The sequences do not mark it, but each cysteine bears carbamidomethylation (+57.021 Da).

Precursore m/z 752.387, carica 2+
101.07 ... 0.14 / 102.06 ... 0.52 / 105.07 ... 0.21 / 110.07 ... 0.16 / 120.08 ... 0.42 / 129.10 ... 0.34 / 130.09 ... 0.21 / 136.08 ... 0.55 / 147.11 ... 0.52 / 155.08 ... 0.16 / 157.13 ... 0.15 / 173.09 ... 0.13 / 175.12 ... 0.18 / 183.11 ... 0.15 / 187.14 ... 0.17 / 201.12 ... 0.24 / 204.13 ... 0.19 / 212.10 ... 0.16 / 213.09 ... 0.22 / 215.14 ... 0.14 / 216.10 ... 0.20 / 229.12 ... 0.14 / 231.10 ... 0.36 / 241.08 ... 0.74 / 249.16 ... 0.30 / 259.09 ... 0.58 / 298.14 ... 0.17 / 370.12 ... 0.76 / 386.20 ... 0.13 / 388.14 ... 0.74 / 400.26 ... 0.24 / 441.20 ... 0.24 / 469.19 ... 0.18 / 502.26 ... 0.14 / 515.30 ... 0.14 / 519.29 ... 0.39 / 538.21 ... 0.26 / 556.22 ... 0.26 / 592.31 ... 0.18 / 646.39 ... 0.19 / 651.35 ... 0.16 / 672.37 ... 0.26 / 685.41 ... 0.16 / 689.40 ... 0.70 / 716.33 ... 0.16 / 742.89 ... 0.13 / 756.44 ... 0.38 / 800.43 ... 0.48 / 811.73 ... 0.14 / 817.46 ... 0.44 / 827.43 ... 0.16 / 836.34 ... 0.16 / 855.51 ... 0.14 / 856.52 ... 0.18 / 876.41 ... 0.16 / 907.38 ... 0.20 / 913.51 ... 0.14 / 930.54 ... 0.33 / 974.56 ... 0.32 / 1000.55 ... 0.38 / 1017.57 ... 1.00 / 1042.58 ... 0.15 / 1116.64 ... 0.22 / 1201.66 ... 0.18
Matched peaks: {"y9+": 1017.57, "b3-H2O+": 370.12, "b2-H2O+": 241.08, "b3+": 388.14, "y6+": 689.40, "b2+": 259.09, "a1+": 102.06, "y1+": 147.11, "y7-NH3+": 800.43, "y7+": 817.46, "y4+": 519.29, "y9-NH3+": 1000.55, "a2+": 231.10, "y1-H2O+": 129.10, "y8+": 930.54, "y6-NH3+": 672.37, "b5-H2O+": 556.22, "internal SL": 201.12, "y10+": 1116.64, "y1-NH3+": 130.09, "b4-H2O+": 469.19, "internal SL-H2O": 183.11, "Imm-Q": 101.07, "internal EV": 229.12, "y4-NH3+": 502.26, "y8-NH3+": 913.51, "internal SLQG": 386.20}
Sequences that fit:
  EEEVSLQGIN[+0.9840]TRK (prob. 95%)
Mods: deamidation on N10 | Monoisotopic mass: 1502.7577 Da | Matched intensity: 58% | Bond coverage: 8 of 12 | Taxon: Homo sapiens | Order not fixed by the main ion series: G8-I9, N10-R12

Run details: The analysed material came from Homo sapiens. The sample was digested using trypsin. The data were collected using HCD fragmentation.